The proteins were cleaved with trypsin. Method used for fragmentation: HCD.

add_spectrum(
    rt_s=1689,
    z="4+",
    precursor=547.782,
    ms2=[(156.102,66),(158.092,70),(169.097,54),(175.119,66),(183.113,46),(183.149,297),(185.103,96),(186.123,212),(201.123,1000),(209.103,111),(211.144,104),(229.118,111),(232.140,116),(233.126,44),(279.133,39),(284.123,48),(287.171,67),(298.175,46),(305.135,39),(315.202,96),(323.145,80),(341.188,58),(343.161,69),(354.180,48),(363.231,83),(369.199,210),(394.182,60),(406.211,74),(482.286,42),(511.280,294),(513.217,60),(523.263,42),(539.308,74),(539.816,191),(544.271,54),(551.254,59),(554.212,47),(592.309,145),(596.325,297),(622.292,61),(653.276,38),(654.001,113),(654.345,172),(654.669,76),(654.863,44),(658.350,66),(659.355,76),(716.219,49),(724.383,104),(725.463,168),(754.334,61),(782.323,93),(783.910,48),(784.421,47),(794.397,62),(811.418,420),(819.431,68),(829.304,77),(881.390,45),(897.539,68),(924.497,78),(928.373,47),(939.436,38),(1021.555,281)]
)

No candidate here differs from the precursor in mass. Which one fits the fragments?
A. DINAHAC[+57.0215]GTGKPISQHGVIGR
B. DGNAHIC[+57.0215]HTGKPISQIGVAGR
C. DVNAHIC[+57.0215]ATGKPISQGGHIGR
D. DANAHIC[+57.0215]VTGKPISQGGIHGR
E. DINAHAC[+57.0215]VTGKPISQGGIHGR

Candidate E: DINAHAC[+57.0215]VTGKPISQGGIHGR.

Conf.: almost certain
What each peak is:
| m/z | ion |
|---|---|
| 201.123 | a2 |
| 811.418 | y8 |
| 596.325 | y6 |
| 183.149 | PI-CO internal |
| 511.280 | y10^2 |
| 1021.555 | y10 |
| 186.123 | GK internal |
| 369.199 | y3 |
| 592.309 | y17^3 |
| 232.140 | y2 |
| 654.001 | y19^3 |
| 209.103 | AH internal |
| 229.118 | b2 |
| 724.383 | y7 |
| 211.144 | PI internal |
| 185.103 | y3^2 |
| 782.323 | b7 |
| 323.145 | NAH internal |
| 924.497 | y9 |
| 539.308 | y5 |
| 406.211 | y8^2 |
| 158.092 | y1-NH3 |
| 343.161 | b3 |
| 819.431 | y16^2 |
| 287.171 | TGK internal |
| 175.119 | y1 |
| 622.292 | b6 |
| 394.182 | NAHA internal |
| 551.254 | b5 |
| 341.188 | y10^3 |
| 783.910 | y15^2 |
| 354.180 | y7-NH3^2 |
| 298.175 | PIS internal |
| 881.390 | b8 |
| 482.286 | y4 |
| 523.263 | a5 |